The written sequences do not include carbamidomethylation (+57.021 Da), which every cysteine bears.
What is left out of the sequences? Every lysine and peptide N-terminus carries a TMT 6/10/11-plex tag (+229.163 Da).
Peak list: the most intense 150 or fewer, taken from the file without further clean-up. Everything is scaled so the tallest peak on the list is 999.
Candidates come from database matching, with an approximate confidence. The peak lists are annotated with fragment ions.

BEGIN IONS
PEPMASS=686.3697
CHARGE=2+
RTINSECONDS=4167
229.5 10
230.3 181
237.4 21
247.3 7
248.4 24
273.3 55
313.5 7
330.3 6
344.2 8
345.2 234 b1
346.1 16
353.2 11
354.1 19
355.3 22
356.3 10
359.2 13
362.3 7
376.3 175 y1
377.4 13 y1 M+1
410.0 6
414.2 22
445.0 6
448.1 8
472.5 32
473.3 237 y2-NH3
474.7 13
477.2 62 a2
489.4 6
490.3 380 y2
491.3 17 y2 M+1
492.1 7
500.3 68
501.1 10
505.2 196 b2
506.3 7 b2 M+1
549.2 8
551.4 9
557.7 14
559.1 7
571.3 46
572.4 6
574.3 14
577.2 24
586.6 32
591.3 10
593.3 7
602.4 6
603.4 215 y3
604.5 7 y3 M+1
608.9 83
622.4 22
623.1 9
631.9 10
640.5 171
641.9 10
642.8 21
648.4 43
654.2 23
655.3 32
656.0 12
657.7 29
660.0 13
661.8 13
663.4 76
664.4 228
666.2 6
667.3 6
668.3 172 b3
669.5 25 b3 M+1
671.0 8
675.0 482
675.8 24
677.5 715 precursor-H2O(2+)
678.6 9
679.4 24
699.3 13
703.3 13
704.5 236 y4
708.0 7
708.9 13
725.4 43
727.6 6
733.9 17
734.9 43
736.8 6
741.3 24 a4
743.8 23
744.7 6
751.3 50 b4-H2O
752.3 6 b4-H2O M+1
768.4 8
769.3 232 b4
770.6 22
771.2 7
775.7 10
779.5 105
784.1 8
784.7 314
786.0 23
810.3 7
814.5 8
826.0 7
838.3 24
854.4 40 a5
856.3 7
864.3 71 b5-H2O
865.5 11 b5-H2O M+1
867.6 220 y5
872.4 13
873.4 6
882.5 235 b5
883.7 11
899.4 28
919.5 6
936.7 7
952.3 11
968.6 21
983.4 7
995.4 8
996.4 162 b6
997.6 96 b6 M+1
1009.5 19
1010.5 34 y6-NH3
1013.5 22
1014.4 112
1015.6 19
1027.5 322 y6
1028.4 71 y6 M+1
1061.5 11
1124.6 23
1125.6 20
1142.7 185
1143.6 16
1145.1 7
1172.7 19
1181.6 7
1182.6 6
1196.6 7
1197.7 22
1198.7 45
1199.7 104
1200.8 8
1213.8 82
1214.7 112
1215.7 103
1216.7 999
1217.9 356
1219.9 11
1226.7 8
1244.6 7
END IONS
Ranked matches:
  DCYTINK (confidence 99%)
Formula: C54[13C]8H100N12[15N]2O18S
Calculated monoisotopic mass: 1370.7270 Da
Mass error: -1.6 ppm
Bonds covered: 6 of 6
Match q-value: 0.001
Order taken from the database: none

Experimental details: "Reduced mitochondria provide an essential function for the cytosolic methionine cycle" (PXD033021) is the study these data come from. Sample organism: Paratrimastix pyriformis. The sample: material: cells; tmt channels: differential centrifugation subcellular fractions (LOPIT). The digesting enzyme was trypsin. These are CID spectra acquired on Orbitrap Fusion. Fragment tolerance: 0.5 m/z.